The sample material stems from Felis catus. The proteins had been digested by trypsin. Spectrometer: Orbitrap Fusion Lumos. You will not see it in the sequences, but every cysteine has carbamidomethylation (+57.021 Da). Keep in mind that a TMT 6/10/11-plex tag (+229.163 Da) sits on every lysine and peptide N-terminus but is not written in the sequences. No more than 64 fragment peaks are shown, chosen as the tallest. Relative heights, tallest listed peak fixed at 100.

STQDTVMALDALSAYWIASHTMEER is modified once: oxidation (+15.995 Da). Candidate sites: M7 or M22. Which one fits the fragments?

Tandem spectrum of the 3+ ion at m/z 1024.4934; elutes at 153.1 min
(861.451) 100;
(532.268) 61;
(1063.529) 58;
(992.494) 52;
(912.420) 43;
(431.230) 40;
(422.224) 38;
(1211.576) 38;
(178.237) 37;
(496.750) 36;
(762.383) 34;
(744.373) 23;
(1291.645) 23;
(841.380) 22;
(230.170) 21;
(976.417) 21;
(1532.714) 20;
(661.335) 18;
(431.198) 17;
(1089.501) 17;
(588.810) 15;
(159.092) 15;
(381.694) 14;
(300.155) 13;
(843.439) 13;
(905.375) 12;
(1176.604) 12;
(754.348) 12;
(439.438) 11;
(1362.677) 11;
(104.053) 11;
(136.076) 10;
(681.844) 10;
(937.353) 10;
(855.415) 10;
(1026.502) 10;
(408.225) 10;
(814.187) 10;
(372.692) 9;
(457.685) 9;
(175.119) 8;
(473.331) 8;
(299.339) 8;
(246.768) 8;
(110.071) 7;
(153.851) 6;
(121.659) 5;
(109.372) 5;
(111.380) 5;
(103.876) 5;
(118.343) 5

Evidence: b7 at 992.494, b8 at 1063.529 and b10 at 1291.645. Fits M22. Does not fit M7. The site is M22: STQDTVMALDALSAYWIASHTM[+15.9949]EER.

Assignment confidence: firm, 99%
What each peak is: 104.053 -> imm M | 110.071 -> imm H | 136.076 -> imm Y | 159.092 -> imm W | 175.119 -> y1 | 230.170 -> intact tag | 300.155 -> int. ALD | 431.198 -> int. MALD | 661.335 -> b4 | 744.373 -> b5-H2O | 754.348 -> y6-CH4SO | 762.383 -> b5 | 841.380 -> y7-CH4SO | 843.439 -> b6-H2O | 861.451 -> b6 | 905.375 -> y7 | 912.420 -> y8-CH4SO | 976.417 -> y8 | 992.494 -> b7 | 1063.529 -> b8 | 1089.501 -> y9 | 1176.604 -> b9 | 1211.576 -> y10-CH4SO | 1291.645 -> b10 | 1362.677 -> b11 | 1532.714 -> y13-CH4SO